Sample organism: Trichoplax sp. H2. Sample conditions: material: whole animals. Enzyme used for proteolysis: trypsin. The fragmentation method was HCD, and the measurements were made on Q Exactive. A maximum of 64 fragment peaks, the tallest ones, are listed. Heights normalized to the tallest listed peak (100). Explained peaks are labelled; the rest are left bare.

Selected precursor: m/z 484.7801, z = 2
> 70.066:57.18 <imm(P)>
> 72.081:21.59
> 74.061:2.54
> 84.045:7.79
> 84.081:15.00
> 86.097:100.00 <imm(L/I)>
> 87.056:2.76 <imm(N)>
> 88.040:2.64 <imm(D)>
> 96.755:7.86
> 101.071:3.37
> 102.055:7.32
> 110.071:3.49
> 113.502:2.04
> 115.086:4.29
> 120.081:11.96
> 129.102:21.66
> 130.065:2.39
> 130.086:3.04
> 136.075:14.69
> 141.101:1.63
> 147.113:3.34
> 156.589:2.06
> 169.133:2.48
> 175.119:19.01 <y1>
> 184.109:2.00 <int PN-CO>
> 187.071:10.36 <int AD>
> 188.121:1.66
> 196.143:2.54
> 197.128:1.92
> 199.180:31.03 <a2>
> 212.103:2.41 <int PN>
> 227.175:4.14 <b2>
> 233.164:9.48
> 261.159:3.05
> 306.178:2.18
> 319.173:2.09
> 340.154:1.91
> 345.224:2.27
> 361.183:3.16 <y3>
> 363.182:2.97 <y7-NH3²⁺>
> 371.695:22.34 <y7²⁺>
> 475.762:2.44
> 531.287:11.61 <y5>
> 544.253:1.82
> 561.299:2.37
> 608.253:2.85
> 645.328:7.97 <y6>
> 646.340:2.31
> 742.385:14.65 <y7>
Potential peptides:
* IIPNGIADR - 0.98
Modifications: none; Chemical formula: C42H73N13O13; Calculated mass: 967.5451 Da; Intensity explained: 62%; Bonds covered: 5 of 8; Stretches of unproven order: G5-I6, A7-D8